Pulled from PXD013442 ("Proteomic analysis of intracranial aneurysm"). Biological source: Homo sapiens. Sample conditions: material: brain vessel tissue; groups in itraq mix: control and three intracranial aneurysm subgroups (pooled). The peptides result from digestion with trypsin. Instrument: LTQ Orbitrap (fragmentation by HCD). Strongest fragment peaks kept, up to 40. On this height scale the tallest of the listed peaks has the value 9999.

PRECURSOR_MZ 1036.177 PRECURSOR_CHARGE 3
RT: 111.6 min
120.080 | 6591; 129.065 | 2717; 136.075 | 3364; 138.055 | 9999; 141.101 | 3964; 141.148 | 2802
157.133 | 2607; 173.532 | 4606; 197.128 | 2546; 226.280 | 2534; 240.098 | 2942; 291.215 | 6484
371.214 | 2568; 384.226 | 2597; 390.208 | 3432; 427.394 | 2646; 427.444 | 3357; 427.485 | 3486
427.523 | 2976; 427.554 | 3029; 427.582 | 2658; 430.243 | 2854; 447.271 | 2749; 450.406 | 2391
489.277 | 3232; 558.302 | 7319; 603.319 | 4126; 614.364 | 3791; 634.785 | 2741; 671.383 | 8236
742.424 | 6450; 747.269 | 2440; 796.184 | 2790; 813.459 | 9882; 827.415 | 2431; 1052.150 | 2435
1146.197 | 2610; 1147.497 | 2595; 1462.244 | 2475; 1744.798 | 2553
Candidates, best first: {"[+144.1021]-VE[+57.0215]QIAAIAQELNELDYYDSHNVNTR": 0.40}
Precursor neutral mass: 3105.509 Da
Fragment annotation: 390.208 is y3 +NTR, 489.277 is y4 +V, 603.319 is y5 +N, 827.415 is y7 +SH, 634.785 is y10^2 +YYD, 430.243 is b2 +[+144.1021]-VE[+57.0215], 558.302 is b3 +Q, 671.383 is b4 +I, 742.424 is b5 +A, 813.459 is b6 +A, 384.226 is internal QIAA, 136.075 is imm Y